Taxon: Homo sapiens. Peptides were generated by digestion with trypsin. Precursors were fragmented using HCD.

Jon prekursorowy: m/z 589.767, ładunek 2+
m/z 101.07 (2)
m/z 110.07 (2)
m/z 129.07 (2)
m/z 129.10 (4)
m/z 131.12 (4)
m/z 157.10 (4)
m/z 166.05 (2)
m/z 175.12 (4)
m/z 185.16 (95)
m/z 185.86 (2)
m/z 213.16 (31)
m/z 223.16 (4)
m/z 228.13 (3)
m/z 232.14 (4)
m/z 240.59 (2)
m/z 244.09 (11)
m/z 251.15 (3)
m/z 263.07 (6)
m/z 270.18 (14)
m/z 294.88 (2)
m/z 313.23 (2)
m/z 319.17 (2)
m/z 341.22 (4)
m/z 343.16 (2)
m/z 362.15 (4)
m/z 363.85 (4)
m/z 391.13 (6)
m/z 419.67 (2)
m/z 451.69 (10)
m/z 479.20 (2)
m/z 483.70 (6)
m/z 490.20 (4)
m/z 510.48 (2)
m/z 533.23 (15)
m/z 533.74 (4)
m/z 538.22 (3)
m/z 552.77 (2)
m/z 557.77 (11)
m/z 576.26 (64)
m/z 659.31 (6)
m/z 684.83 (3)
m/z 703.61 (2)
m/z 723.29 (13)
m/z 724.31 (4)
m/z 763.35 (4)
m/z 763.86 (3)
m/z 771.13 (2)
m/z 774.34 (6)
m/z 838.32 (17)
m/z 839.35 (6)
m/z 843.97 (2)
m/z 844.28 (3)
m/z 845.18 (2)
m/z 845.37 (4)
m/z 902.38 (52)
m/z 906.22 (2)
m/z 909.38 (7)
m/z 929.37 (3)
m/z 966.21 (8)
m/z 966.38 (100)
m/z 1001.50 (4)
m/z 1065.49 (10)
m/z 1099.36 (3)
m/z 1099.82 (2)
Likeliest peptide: LVGADM(+15.99)PC(+57.02)SGR 99%
Modifications: oxidation on M6 and carbamidomethylation on C8 | Elemental formula: C46H79N15O17S2 | Monoisotopic mass: 1177.5220 Da | Share of listed intensity explained: 78% | Protein: Scavenger receptor cysteine-rich type 1 protein M160 (CD163L1, Q9NR16) | Measured neutral mass: 1177.519 Da
Fragment matches:
ion	m/z
y9	966.38
a2	185.16
y5	576.26
y9-CH4SO	902.38
b2	213.16
y7	838.32
y10²⁺	533.23
b3	270.18
y6	723.29
p-CH4SO²⁺	557.77
int(GAD)	244.09
y9-CH4SO²⁺	451.69
y9²⁺	483.70
int(DM(+15.99))	263.07
y6²⁺	362.15
y2	232.14
b4	341.22
y1	175.12
int(VG-CO)	129.10
int(VG)	157.10
int(VGA)	228.13
b9-H2O	929.37
int(GA-CO)	101.07
y4	479.20
int(VGAD)	343.16
y3	319.17
a4	313.23
int(GA)	129.07